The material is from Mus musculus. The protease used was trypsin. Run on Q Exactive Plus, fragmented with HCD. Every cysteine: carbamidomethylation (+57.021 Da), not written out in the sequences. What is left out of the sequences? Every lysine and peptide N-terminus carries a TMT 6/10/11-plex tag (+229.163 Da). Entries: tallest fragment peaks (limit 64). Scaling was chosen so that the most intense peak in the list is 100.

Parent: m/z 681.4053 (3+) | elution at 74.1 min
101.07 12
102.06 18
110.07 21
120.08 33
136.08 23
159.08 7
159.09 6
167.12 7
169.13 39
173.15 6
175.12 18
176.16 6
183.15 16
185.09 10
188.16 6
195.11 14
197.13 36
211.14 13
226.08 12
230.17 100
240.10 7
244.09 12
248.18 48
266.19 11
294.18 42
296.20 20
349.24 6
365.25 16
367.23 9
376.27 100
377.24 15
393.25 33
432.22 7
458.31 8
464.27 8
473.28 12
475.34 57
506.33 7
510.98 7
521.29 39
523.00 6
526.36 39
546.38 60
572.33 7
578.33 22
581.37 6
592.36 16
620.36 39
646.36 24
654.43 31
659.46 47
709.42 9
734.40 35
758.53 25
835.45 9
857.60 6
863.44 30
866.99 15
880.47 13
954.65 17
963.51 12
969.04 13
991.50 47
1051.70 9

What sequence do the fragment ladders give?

The neutral mass calculated from the precursor m/z 681.4053 and charge 3+ is 2041.194 Da.

The y series is read from the C-terminus and starts from water plus a proton (19.018):
y1 376.27: +357.25 = K(+229.16)
y2 475.34: +99.07 = V
y3 546.38: +71.04 = A
y4 659.46: +113.08 = L/I
y5 758.53: +99.07 = V
y6 857.60: +99.07 = V
y7 954.65: +97.05 = P
y8 1051.70: +97.05 = P
Between the last y ion and the whole peptide (MH+): 990.50 = a gap, left open

b-ion series, N-terminus onward, starting at 1.007 (a proton):
b1 377.24: +376.23 = F with the terminal +229.16
b2 464.27: +87.03 = S
b3 521.29: +57.02 = G
b4 620.36: +99.07 = V
b5 734.40: +114.04 = N
b6 863.44: +129.04 = E
b7 991.50: +128.06 = Q

FSGVNEQPPVVLAVK is the matched peptide, and its calculated mass is 2041.198 Da. The mass differences alone cannot distinguish L from I.

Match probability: 99%
Fragment ions: 376.27 = y1, 475.34 = y2, 546.38 = y3, 659.46 = y4, 758.53 = y5, 857.60 = y6, 954.65 = y7, 1051.70 = y8, 526.36 = y8 2+, 377.24 = b1, 464.27 = b2, 521.29 = b3, 620.36 = b4, 734.40 = b5, 863.44 = b6, 991.50 = b7, 349.24 = a1, 592.36 = a4, 835.45 = a6, 963.51 = a7, 167.12 = int. PP-CO, 169.13 = int. PV-CO, 195.11 = int. PP, 197.13 = int. PV, 226.08 = int. NE-H2O, 244.09 = int. NE, 294.18 = int. PPV, 296.20 = int. PVV, 393.25 = int. PPVV, 506.33 = int. PPVVL, 101.07 = immonium Q, 102.06 = immonium E, 120.08 = immonium F, 230.17 = whole tag